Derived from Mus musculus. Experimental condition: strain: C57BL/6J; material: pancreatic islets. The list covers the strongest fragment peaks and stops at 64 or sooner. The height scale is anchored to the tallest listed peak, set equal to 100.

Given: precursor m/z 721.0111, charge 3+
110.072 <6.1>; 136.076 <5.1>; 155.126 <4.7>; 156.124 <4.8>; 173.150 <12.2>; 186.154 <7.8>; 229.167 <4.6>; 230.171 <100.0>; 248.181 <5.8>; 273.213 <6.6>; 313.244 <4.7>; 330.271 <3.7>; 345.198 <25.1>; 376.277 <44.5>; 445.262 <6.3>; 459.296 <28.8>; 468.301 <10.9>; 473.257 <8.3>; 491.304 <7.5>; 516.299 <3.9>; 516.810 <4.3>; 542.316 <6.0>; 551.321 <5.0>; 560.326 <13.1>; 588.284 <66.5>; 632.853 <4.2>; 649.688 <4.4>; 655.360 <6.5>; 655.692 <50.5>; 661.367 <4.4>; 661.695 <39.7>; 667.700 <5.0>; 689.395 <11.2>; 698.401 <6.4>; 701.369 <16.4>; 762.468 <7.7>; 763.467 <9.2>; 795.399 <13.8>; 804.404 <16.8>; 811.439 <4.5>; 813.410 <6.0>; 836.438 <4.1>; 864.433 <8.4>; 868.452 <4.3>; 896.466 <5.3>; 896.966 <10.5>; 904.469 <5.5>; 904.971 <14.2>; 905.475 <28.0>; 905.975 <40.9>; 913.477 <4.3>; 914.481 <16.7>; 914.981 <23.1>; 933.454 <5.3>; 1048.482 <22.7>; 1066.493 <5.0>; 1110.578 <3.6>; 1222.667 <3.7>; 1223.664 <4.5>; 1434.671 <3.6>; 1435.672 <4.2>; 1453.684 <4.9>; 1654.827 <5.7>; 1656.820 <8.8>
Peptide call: (+229.16)-DQDLYS(+79.97)DK(+229.16)S(+79.97)DK(+229.16)
Est. probability: 99%
Also possible: n/a
Monoisotopic mass: 2159.9997 Da
Precursor mass error: +5.4 ppm
Backbone bonds with an ion: 7 of 10
Protein's organism: Mus musculus
Residues the ladder does not order: S6-S9
Peaks accounted for:
m/z 376.28: y1
m/z 491.30: y2
m/z 345.20: b1
m/z 473.26: b2
m/z 588.28: b3
m/z 701.37: b4
m/z 864.43: b5
m/z 560.33: y3-H3PO4
m/z 459.30: y4-H3PO4²⁺
m/z 516.81: y5-H3PO4²⁺
m/z 933.45: b6-H3PO4
m/z 1048.48: b7-H3PO4
m/z 445.26: a2
m/z 836.44: a5
m/z 136.08: imm(Y)
m/z 230.17: tag ion